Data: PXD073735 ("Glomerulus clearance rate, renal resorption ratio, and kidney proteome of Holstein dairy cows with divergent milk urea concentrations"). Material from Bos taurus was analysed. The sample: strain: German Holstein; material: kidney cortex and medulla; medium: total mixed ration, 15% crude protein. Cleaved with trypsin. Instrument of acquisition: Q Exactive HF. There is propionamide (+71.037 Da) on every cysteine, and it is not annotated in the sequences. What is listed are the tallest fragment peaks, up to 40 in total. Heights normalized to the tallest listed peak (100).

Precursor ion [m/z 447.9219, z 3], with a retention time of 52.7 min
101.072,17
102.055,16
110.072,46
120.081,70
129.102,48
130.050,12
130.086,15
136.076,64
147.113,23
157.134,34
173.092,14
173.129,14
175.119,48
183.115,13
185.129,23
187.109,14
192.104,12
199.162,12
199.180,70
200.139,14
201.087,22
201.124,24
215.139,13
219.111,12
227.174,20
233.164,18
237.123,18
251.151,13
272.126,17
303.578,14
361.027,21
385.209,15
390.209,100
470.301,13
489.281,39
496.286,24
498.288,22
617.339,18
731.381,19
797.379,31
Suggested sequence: LLAEALNQVSQR
Conf.: 0.99
Also possible: -
Molecular formula: C57H100N18O19
Calculated monoisotopic mass: 1340.7412 Da
Mass error: +2.0 ppm
Share of listed intensity explained: 39%
Bond coverage: 7 of 11
From protein: Protein kinase C delta type (PRKCD, A0JN97)
Position in protein: 286-297
Protein's organism: Bos taurus
Precursor neutral mass: 1340.744 Da
Fragment ions:
390.21,y3
199.18,a2
175.12,y1
489.28,y4
498.29,b5
227.17,b2
731.38,y6
617.34,y5
101.07,Imm-Q
272.13,internal AEA
102.06,Imm-E
385.21,internal LAEA
470.30,a5